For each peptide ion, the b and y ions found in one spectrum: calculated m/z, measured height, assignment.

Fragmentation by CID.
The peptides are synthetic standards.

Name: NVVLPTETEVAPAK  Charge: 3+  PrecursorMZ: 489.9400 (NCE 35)
214.119 100% <b_2>; 627.851 80% <y_12²⁺>; 313.187 31% <b_3>; 578.316 22% <y_11²⁺>
473.248 18% <y_9²⁺>; 521.774 12% <y_10²⁺>; 426.271 10% <b_4>; 677.385 7% <y_13²⁺>
315.203 6% <y_3>; 624.372 5% <b_6>; 358.203 5% <y_7²⁺>; 386.240 4% <y_4>
523.324 4% <b_5>; 614.351 3% <y_6>; 422.724 2% <y_8²⁺>; 243.158 2% <y_5²⁺>
753.414 2% <b_7>; 715.398 1% <y_7>; 485.308 1% <y_5>; 147.113 1% <y_1>
1042.542 1% <y_10>; 158.105 1% <y_3²⁺>; 218.150 1% <y_2>; 983.504 1% <b_9>
854.462 1% <b_8>; 844.441 1% <y_8>; 1082.573 1% <b_10>

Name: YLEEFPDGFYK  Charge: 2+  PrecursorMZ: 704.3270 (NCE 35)
726.346 100% <y_6>; 1131.499 84% <y_9>; 873.414 59% <y_7>; 1002.457 41% <y_8>
682.308 38% <b_5>; 535.240 26% <b_4>; 277.155 22% <b_2>; 406.197 14% <b_3>
1098.478 9% <b_9>; 514.266 8% <y_4>; 310.176 7% <y_2>; 566.253 7% <y_9²⁺>
622.795 4% <y_10²⁺>; 1261.541 4% <b_10>; 894.388 3% <b_7>; 629.293 3% <y_5>
1244.583 3% <y_10>; 437.211 2% <y_7²⁺>; 363.676 2% <y_6²⁺>; 457.245 2% <y_3>
779.361 1% <b_6>; 951.409 1% <b_8>

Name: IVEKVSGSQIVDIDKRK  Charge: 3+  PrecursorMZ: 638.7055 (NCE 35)
629.859 100% <y_11²⁺>; 851.478 68% <y_15²⁺>; 673.375 44% <y_12²⁺>; 601.349 41% <y_10²⁺>
722.910 31% <y_13²⁺>; 884.502 29% <b_16²⁺>; 786.957 27% <y_14²⁺>; 546.336 22% <y_4>
928.510 21% <b_9>; 628.348 21% <b_12²⁺>; 431.309 19% <y_3>; 774.447 19% <y_6>
873.515 18% <y_7>; 569.366 17% <b_5>; 742.404 15% <b_14²⁺>; 659.420 13% <y_5>
557.833 13% <y_9²⁺>; 521.301 11% <b_10²⁺>; 901.013 10% <y_16²⁺>; 303.214 9% <y_2>
470.297 9% <b_4>; 800.451 8% <b_8>; 713.419 8% <b_7>; 357.213 8% <b_7²⁺>
656.398 7% <b_6>; 1041.594 7% <b_10>; 464.759 7% <b_9²⁺>; 330.214 7% <y_5²⁺>
213.160 7% <b_2>; 1255.689 5% <b_12>; 437.261 5% <y_7²⁺>; 806.451 4% <b_15²⁺>
342.202 4% <b_3>; 986.599 4% <y_8>; 285.186 3% <b_5²⁺>; 216.158 3% <y_3²⁺>
1140.662 2% <b_11>; 1483.800 1% <b_14>; 1114.658 1% <y_9>; 1368.773 1% <b_13>
1201.690 1% <y_10>

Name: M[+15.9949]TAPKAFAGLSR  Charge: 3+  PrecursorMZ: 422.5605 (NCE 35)
417.180 100% <b_4>; 473.777 47% <y_9²⁺>; 509.296 37% <y_10²⁺>; 432.257 36% <y_4>
503.294 18% <y_5>; 249.090 12% <b_2>; 559.819 11% <y_11²⁺>; 262.151 11% <y_2>
252.150 7% <y_5²⁺>; 375.235 7% <y_3>; 361.203 5% <y_7²⁺>; 216.632 4% <y_4²⁺>
382.194 3% <b_7²⁺>; 320.127 3% <b_3>; 325.685 3% <y_6²⁺>; 650.362 2% <y_6>
721.399 2% <y_7>; 616.312 2% <b_6>; 763.381 2% <b_7>; 545.275 2% <b_5>
188.121 1% <y_3²⁺>; 502.765 1% <b_10²⁺>; 446.223 1% <b_9²⁺>; 175.119 1% <y_1>
546.281 1% <b_11²⁺>; 425.251 1% <y_8²⁺>; 834.418 1% <b_8>; 308.660 1% <b_6²⁺>
891.439 1% <b_9>; 273.141 1% <b_5²⁺>; 849.494 1% <y_8>; 946.547 1% <y_9>
1017.584 1% <y_10>